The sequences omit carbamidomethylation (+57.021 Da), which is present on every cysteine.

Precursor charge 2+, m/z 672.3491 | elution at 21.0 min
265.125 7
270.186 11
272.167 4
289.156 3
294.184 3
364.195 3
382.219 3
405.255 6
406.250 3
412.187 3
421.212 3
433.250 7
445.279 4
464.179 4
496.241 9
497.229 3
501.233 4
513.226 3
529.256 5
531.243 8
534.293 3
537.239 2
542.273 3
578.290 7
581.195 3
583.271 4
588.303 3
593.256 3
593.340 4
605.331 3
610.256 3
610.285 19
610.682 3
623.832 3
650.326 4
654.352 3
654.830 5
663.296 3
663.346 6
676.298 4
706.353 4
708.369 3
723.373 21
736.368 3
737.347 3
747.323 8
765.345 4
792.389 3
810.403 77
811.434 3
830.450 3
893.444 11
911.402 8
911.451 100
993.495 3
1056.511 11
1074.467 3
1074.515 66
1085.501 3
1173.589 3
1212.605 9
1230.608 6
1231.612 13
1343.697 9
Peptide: LGVYTSLNDAYK
Match confidence: 0.99
Mods: none
Monoisotopic mass: 1342.6769 Da
Share of listed intensity explained: 71%
Cleavages seen: 8 of 11
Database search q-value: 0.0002
Annotated peaks:
265.125 7 unassigned
270.186 11 b3+
272.167 4 unassigned
289.156 3 unassigned
294.184 3 unassigned
364.195 3 unassigned
382.219 3 unassigned
405.255 6 unassigned
406.250 3 unassigned
412.187 3 unassigned
421.212 3 GVYT internal
433.250 7 b4+
445.279 4 unassigned
464.179 4 NDAY internal
496.241 9 y4+
497.229 3 unassigned
501.233 4 unassigned
513.226 3 unassigned
529.256 5 unassigned
531.243 8 unassigned
534.293 3 b5+
537.239 2 unassigned
542.273 3 unassigned
578.290 7 y10-H2O++
581.195 3 unassigned
583.271 4 unassigned
588.303 3 unassigned
593.256 3 y5-NH3+
593.340 4 unassigned
605.331 3 unassigned
610.256 3 unassigned
610.285 19 y5+
610.682 3 unassigned
623.832 3 unassigned
650.326 4 unassigned
654.352 3 unassigned
654.830 5 unassigned
663.296 3 unassigned
663.346 6 precursor-H2O++
676.298 4 unassigned
706.353 4 y6-NH3+
708.369 3 unassigned
723.373 21 y6+
736.368 3 unassigned
737.347 3 unassigned
747.323 8 unassigned
765.345 4 unassigned
792.389 3 y7-H2O+
810.403 77 y7+
811.434 3 unassigned
830.450 3 b8-H2O+
893.444 11 y8-H2O+
911.402 8 unassigned
911.451 100 y8+
993.495 3 unassigned
1056.511 11 y9-H2O+
1074.467 3 unassigned
1074.515 66 y9+
1085.501 3 unassigned
1173.589 3 y10+
1212.605 9 y11-H2O+
1230.608 6 y11+
1231.612 13 unassigned
1343.697 9 precursor+

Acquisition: Cleaved with trypsin. These spectra were measured on timsTOF Pro.